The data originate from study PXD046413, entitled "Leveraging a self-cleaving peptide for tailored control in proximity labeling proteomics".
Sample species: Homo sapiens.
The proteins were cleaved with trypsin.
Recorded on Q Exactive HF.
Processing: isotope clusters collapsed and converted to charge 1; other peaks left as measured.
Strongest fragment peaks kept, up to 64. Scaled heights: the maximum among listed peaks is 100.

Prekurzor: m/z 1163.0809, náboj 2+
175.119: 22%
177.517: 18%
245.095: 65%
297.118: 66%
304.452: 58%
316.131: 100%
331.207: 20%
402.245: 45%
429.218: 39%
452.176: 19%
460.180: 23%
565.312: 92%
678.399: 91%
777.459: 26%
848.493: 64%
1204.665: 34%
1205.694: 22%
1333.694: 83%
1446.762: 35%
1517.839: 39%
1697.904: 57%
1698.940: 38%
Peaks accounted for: PM[+15.9949]A internal 316.131; y5+ 565.312; y6+ 678.399; y12+ 1333.694; b3-NH3+ 297.118; PM[+15.9949] internal 245.095; y8+ 848.493; y4+ 402.245; y14+ 1517.839; PM[+15.9949]AI internal 429.218; y11+ 1204.665; y7+ 777.459; b4-NH3+ 460.180; y1+ 175.119; y3+ 331.207
Match: QGQYSPM[+15.9949]AIEEQVAVIYAGVR - near certain
PTMs: oxidation on M7
Elemental formula: C102H161N27O33S
Explained intensity: 77%
Bond coverage: 10 of 20
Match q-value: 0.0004
From protein: ATP synthase F(1) complex subunit alpha, mitochondrial (ATP5F1A, P25705)
Neutral mass: 2324.147 Da